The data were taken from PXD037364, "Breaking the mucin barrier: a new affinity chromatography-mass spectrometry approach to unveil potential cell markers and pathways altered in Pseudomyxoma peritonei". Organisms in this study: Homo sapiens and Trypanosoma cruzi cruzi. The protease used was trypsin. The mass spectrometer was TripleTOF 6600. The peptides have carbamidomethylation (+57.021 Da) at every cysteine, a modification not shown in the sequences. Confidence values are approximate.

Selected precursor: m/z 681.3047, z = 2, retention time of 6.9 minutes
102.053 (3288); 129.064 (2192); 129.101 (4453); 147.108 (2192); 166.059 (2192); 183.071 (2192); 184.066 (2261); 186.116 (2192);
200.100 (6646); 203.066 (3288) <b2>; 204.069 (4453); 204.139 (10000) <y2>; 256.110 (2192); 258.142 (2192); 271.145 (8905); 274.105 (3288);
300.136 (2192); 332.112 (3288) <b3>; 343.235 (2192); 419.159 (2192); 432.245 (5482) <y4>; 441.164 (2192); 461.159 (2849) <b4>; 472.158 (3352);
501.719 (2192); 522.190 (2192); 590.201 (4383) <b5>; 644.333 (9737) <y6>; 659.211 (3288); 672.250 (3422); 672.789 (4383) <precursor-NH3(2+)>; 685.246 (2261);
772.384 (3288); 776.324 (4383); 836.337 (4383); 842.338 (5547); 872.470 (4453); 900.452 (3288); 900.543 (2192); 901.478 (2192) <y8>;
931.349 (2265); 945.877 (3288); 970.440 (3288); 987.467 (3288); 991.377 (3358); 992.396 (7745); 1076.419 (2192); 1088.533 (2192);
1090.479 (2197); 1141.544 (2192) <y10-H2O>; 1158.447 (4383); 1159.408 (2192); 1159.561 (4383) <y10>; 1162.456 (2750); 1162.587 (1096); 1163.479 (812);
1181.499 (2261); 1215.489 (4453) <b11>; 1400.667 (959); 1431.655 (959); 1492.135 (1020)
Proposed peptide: SDEEEKPDVEGK [almost certain, 99%]
PTMs: none
Precursor mass error: -3.4 ppm
Explained intensity: 28%
Cleavages seen: 8 of 11
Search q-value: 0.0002
From protein: Transcription elongation factor A protein-like 3 (TCEAL3, Q969E4)
Organism: Homo sapiens
Precursor neutral mass: 1360.595 Da